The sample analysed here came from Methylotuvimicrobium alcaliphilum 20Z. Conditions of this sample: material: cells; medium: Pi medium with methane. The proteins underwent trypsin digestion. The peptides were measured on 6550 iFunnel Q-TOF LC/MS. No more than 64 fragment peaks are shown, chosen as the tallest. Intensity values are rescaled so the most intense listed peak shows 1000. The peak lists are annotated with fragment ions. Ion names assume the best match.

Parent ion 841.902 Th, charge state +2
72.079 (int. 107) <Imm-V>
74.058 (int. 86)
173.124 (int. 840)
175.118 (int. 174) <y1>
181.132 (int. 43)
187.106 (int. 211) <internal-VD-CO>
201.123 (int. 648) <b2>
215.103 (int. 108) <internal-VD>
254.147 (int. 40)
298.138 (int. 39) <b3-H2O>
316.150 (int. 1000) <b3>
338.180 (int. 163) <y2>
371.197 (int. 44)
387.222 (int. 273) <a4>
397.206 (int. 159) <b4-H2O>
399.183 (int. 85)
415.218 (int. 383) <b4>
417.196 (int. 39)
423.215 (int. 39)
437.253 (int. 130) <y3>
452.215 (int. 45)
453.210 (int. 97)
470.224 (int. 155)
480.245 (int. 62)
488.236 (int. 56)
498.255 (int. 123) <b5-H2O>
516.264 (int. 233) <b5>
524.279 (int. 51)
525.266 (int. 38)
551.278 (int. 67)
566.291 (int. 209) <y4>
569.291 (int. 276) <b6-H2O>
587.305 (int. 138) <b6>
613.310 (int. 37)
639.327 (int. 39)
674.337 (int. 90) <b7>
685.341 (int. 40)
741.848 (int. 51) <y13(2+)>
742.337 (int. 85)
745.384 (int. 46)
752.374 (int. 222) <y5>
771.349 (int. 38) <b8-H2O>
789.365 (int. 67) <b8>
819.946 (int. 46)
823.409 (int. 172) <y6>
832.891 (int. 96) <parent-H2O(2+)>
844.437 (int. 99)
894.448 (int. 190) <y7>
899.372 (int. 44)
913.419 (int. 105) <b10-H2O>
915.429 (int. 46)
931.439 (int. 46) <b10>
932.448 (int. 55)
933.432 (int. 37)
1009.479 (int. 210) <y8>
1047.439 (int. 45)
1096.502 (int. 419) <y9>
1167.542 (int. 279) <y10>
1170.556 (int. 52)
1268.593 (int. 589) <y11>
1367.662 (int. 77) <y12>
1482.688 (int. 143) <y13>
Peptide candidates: {"TVDVTASDAAWEVYR": 0.99}
Molecular formula: C74H111N19O26
Theoretical neutral mass: 1681.7948 Da
Share of listed intensity explained: 74%
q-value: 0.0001
From protein: Particulate methane monooxygenase, B subunit (pmoB, G4SZ64)
Protein positions: 361-375
Taxon: Methylotuvimicrobium alcaliphilum
Observed mass: 1681.789 Da